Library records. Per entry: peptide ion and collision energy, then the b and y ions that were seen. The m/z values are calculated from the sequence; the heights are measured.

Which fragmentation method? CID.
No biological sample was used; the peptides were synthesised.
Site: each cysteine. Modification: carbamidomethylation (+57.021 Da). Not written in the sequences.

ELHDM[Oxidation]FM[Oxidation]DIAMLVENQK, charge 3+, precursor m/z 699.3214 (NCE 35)
243.1339/5% [b2]
248.1135/1% [b4^2+]
275.1714/2% [y2]
309.1663/1% [y5^2+]
380.1928/1% [b3]
389.2143/40% [y3]
395.1654/6% [b6^2+]
431.2286/10% [y7^2+]
466.7471/8% [y8^2+]
468.6831/2% [b7^2+]
495.2198/3% [b4]
518.2569/44% [y4]
523.2892/3% [y9^2+]
526.1966/9% [b8^2+]
582.7386/25% [b9^2+]
617.3253/89% [y5]
618.2572/100% [b10^2+]
642.2552/6% [b5]
654.3203/11% [y11^2+]
683.7775/56% [b11^2+]
727.8546/6% [y12^2+]
730.4094/32% [y6]
740.3195/87% [b12^2+]
789.3236/9% [b6]
789.8537/58% [b13^2+]
801.3723/4% [y13^2+]
854.3750/59% [b14^2+]
861.4499/27% [y7]
911.3964/11% [b15^2+]
927.4152/11% [y15^2+]
932.4870/26% [y8]
936.3590/3% [b7]
975.4257/16% [b16^2+]
983.9572/8% [y16^2+]
1051.3860/8% [b8]
1160.5980/1% [y10]
1164.4700/4% [b9]
1235.5071/7% [b10]
1366.5476/2% [b11]

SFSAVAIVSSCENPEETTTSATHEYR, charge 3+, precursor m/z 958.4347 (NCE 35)
322.1397/1% [b3]
338.1823/2% [y2]
353.1694/1% [y5^2+]
388.6879/1% [y6^2+]
393.1768/1% [b4]
432.2039/1% [y7^2+]
467.2249/1% [y3]
482.7278/1% [y8^2+]
492.2453/2% [b5]
533.2516/2% [y9^2+]
563.2824/4% [b6]
604.2838/2% [y4]
648.2968/3% [y11^2+]
676.3665/8% [b7]
705.3315/4% [y5]
761.3444/11% [y13^2+]
775.4349/7% [b8]
776.3686/5% [y6]
818.3659/27% [y14^2+]
862.4669/9% [b9]
863.4006/8% [y7]
882.8872/29% [y15^2+]
949.4989/15% [b10]
964.4483/1% [y8]
1006.4185/67% [y17^2+]
1049.9346/100% [y18^2+]
1065.4960/2% [y9]
1099.4688/76% [y19^2+]
1109.5295/4% [b11]
1156.0107/19% [y20^2+]
1166.5437/3% [y10]
1191.5293/45% [y21^2+]
1204.0396/1% [b23^2+]
1238.5721/5% [b12]
1241.0636/5% [y22^2+]
1268.5608/1% [b24^2+]
1276.5822/2% [y23^2+]
1295.5862/1% [y11]
1320.0981/2% [y24^2+]
1350.0925/1% [b25^2+]
1352.6151/2% [b13]
1393.6323/1% [y25^2+]
1424.6288/1% [y12]
1449.6678/1% [b14]
1521.6816/1% [y13]
1635.7245/1% [y14]
1707.7531/1% [b16]
1764.7671/1% [y15]
1808.8008/1% [b17]

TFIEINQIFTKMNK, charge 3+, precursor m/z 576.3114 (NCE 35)
249.1234/9% [b2]
261.1557/1% [y2]
311.1731/1% [y5^2+]
362.2074/2% [b3]
384.7073/1% [y6^2+]
392.1962/1% [y3]
441.2493/1% [y7^2+]
491.2500/2% [b4]
505.2786/1% [y8^2+]
520.2912/1% [y4]
562.3000/5% [y9^2+]
604.3341/1% [b5]
618.8421/8% [y10^2+]
621.3389/1% [y5]
683.3634/22% [y11^2+]
718.3770/1% [b6]
733.8892/1% [b12^2+]
739.9054/100% [y12^2+]
768.4073/1% [y6]
813.4396/2% [y13^2+]
846.4356/1% [b7]
881.4913/1% [y7]
959.5197/1% [b8]
1009.5499/1% [y8]
1106.5880/1% [b9]
1207.6357/1% [b10]
1236.6769/1% [y10]
1365.7195/1% [y11]

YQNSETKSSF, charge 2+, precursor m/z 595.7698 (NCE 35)
166.0863/1% [y1]
253.1183/8% [y2]
285.1501/1% [y5^2+]
292.1292/41% [b2]
340.1503/4% [y3]
393.1874/1% [y7^2+]
406.1721/8% [b3]
426.1983/1% [b7^2+]
450.2089/2% [y8^2+]
468.2453/11% [y4]
469.7143/5% [b8^2+]
493.2041/5% [b4]
513.2303/20% [b9^2+]
514.2382/9% [y9^2+]
569.2930/38% [y5]
622.2467/7% [b5]
698.3356/12% [y6]
723.2944/5% [b6]
785.3676/25% [y7]
851.3893/14% [b7]
899.4105/100% [y8]
938.4214/11% [b8]
1025.4534/14% [b9]
1027.4691/2% [y9]

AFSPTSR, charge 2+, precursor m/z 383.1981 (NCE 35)
175.1190/25% [y1]
219.1128/2% [b2]
262.1510/100% [y2]
274.1454/2% [y5^2+]
306.1448/1% [b3]
347.6796/6% [y6^2+]
403.1976/1% [b4]
460.2514/2% [y4]
504.2453/19% [b5]
547.2834/2% [y5]
591.2773/3% [b6]
694.3519/2% [y6]

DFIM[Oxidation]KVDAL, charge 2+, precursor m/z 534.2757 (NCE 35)
203.1390/15% [y2]
263.1026/20% [b2]
318.1660/8% [y3]
326.1622/1% [b5^2+]
376.1867/15% [b3]
403.2280/59% [y7^2+]
417.2344/13% [y4]
433.2098/12% [b7^2+]
468.7284/100% [b8^2+]
523.2221/27% [b4]
545.3293/18% [y5]
651.3171/6% [b5]
692.3647/61% [y6]
750.3855/25% [b6]
805.4488/31% [y7]
865.4124/28% [b7]
936.4495/45% [b8]
952.5172/1% [y8]

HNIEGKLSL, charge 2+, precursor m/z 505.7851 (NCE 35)
219.1339/29% [y2]
252.1091/68% [b2]
259.1708/1% [y5^2+]
276.1323/1% [b5^2+]
332.2180/11% [y3]
340.1797/2% [b6^2+]
365.1932/19% [b3]
380.2342/1% [y7^2+]
396.7218/49% [b7^2+]
437.2556/2% [y8^2+]
440.2378/100% [b8^2+]
460.3130/4% [y4]
494.2358/33% [b4]
517.3344/18% [y5]
551.2573/11% [b5]
646.3770/35% [y6]
679.3522/50% [b6]
759.4611/87% [y7]
792.4363/23% [b7]
873.5040/68% [y8]
879.4683/3% [b8]

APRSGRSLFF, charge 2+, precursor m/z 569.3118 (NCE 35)
166.0863/8% [y1]
169.0972/1% [b2]
235.1295/1% [b5^2+]
313.1547/32% [y2]
313.1801/32% [b6^2+]
325.1983/7% [b3]
356.6961/17% [b7^2+]
407.2163/1% [y7^2+]
413.2381/12% [b8^2+]
426.2387/1% [y3]
469.2518/11% [b5]
485.2669/34% [y8^2+]
486.7723/100% [b9^2+]
513.2708/2% [y4]
533.7933/10% [y9^2+]
625.3528/4% [b6]
669.3719/2% [y5]
712.3849/1% [b7]
726.3933/11% [y6]
813.4254/44% [y7]
825.4689/2% [b8]
969.5265/1% [y8]
972.5374/13% [b9]

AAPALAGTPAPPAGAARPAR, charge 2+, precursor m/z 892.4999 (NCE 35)
311.1714/18% [b4]
343.2088/50% [y3]
424.2554/44% [b5]
482.2778/52% [y10^2+]
495.2926/36% [b6]
499.3099/15% [y4]
552.3140/12% [b7]
566.3227/80% [y12^2+]
570.3470/6% [y5]
616.8466/15% [y13^2+]
641.3842/8% [y6]
645.3573/39% [y14^2+]
653.3617/28% [b8]
680.8759/23% [y15^2+]
698.4056/25% [y7]
721.3992/22% [b17^2+]
750.4145/5% [b9]
769.4427/14% [y8]
769.9255/14% [b18^2+]
805.4441/17% [b19^2+]
856.9814/17% [y19^2+]
866.4955/31% [y9]
918.5043/4% [b11]
963.5483/88% [y10]
1015.5571/2% [b12]
1034.5853/8% [y11]
1086.5942/15% [b13]
1131.6382/100% [y12]
1143.6157/3% [b14]
1214.6528/4% [b15]
1232.6858/14% [y13]
1285.6899/1% [b16]
1289.7073/41% [y14]
1360.7444/28% [y15]
1441.7910/58% [b17]
1473.8285/2% [y16]
1538.8438/1% [b18]
1544.8656/5% [y17]
1609.8809/34% [b19]